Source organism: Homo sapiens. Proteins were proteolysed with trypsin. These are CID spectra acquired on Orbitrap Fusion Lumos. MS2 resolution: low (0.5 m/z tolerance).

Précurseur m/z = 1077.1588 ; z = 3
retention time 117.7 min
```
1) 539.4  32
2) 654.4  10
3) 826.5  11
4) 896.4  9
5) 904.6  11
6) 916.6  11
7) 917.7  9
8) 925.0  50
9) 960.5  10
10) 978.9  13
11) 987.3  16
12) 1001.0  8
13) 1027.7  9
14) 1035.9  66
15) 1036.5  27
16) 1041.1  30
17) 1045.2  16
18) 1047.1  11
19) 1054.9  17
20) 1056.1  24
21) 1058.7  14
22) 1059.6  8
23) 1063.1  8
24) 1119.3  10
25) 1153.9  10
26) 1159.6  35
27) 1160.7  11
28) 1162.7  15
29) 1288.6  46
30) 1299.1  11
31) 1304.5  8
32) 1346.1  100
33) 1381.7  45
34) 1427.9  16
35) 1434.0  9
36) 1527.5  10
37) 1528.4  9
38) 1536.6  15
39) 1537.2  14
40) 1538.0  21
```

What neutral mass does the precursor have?
The expression (m/z − 1.00728) × 3 evaluates to 3228.455 Da.

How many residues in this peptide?
It has 20 residues.

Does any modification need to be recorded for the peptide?
Yes, the peptide bears a TMT 6/10/11-plex tag on the N-terminus, carbamidomethylation on C2, carbamidomethylation on C4, carbamidomethylation on C7, carbamidomethylation on C10, a TMT 6/10/11-plex tag on K12 and a TMT 6/10/11-plex tag on K20.

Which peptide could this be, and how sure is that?
- (+229.16)-NC(+57.02)EC(+57.02)LSC(+57.02)IDC(+57.02)GK(+229.16)DFWGDDYK(+229.16), near certain

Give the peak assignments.
b18++ at 1346.1; b13++ at 1035.9; y11++ at 925.0; b17++ at 1288.6; b9 at 1381.7; y7 at 1159.6; y2 at 539.4; b19++ at 1427.9; y15++ at 1162.7; b12++ at 978.9; y5 at 826.5; y7 13C at 1160.7; y17++ at 1299.1; y14++ at 1119.3; y3 at 654.4

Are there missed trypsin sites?
The missed-cleavage count is 1, with no cut after K12.

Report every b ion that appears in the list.
b9, b12, b13, b17, b18 and b19.

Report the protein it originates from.
Cell growth-regulating nucleolar protein (LYAR, Q9NX58), residues 27 to 46.